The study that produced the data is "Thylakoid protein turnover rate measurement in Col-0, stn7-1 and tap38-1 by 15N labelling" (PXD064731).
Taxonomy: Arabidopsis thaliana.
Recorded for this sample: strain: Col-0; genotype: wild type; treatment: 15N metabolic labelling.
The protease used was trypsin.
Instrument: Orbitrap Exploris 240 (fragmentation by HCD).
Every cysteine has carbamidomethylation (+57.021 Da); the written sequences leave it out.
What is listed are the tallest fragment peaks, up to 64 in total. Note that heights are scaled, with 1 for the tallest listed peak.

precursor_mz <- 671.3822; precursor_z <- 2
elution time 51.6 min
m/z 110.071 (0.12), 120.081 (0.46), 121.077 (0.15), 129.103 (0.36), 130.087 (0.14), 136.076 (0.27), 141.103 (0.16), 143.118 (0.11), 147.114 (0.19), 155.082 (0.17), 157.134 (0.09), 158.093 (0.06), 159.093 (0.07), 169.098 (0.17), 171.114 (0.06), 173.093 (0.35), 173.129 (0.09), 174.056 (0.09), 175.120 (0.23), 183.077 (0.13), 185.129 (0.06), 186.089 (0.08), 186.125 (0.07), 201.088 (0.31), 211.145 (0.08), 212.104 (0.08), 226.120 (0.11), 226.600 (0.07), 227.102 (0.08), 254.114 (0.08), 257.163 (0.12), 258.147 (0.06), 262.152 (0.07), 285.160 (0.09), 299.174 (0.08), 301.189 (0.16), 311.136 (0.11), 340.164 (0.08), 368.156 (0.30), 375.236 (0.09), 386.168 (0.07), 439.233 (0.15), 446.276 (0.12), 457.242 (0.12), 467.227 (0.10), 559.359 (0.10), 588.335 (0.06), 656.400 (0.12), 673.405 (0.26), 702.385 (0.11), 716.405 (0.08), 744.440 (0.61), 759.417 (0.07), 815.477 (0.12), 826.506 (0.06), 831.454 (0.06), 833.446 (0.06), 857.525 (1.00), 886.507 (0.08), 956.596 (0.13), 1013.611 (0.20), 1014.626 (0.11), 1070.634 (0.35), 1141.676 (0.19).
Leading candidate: EAAGGVLANLALSR, probability 99%
Mods: none
Theoretical neutral mass: 1340.7412 Da
Intensity explained: 53%
Bond coverage: 12 of 13
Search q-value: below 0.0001
Observed mass: 1340.750 Da
Stretches of unproven order: E1-A2
Assigned peaks: int. LA-CO at 157.134, y1-NH3 at 158.093, a2 at 173.093, y1 at 175.120, b2-H2O at 183.077, int. LA at 185.129, int. AN at 186.089, b2 at 201.088, b3-H2O at 254.114, y2 at 262.152, int. AGGV at 285.160, int. LAN at 299.174, b4-H2O at 311.136, b5-H2O at 368.156, y3 at 375.236, b5 at 386.168, y4 at 446.276, b6-H2O at 467.227, y5 at 559.359, y6 at 673.405, y7 at 744.440, y8 at 857.525, y9 at 956.596, y10 at 1013.611, y11 at 1070.634, y12 at 1141.676